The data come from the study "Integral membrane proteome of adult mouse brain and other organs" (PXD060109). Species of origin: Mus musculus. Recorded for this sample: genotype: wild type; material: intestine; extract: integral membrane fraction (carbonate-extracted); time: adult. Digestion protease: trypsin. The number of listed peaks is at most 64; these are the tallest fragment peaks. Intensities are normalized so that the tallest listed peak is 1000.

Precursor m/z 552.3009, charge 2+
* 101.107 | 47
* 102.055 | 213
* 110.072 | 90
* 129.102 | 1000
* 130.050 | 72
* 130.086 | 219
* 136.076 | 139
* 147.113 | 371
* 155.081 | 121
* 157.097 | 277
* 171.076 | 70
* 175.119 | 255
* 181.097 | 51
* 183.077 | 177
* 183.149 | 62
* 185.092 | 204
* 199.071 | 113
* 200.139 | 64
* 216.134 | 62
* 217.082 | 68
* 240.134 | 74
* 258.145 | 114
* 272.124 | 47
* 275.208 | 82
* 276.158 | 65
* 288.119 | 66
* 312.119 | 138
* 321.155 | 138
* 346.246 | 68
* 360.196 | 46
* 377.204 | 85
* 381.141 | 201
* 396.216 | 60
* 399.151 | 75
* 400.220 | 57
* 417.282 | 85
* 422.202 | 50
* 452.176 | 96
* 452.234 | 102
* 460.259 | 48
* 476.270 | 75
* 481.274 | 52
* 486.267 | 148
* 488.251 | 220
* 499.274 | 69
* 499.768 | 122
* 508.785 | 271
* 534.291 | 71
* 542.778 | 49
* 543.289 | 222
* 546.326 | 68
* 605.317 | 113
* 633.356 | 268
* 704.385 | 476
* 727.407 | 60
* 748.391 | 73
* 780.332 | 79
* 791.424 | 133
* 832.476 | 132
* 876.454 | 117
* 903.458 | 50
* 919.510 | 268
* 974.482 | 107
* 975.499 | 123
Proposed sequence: SPSKVEVTEK
Match probability: 0.99
Not ruled out: none
Formula: C47H82N12O18 | Precursor error: +0.2 ppm | Intensity explained: 51% | Source protein: Phospholipid transfer protein C2CD2L (C2cd2l, Q80X80) | Residues: 468-477 | Observed mass: 1102.587 Da
Marked peaks:
129.102	y1-H2O
704.385	y6
147.113	y1
157.097	a2
508.785	y9++
919.510	y8
543.289	precursor-H2O++
130.086	y1-NH3
102.055	imm. E
185.092	b2
832.476	y7
258.145	y2-H2O
605.317	y5
377.204	y3
476.270	y4
276.158	y2
727.407	b7
400.220	b4
481.274	b5-H2O
460.259	y8++
101.107	imm. K
272.124	b3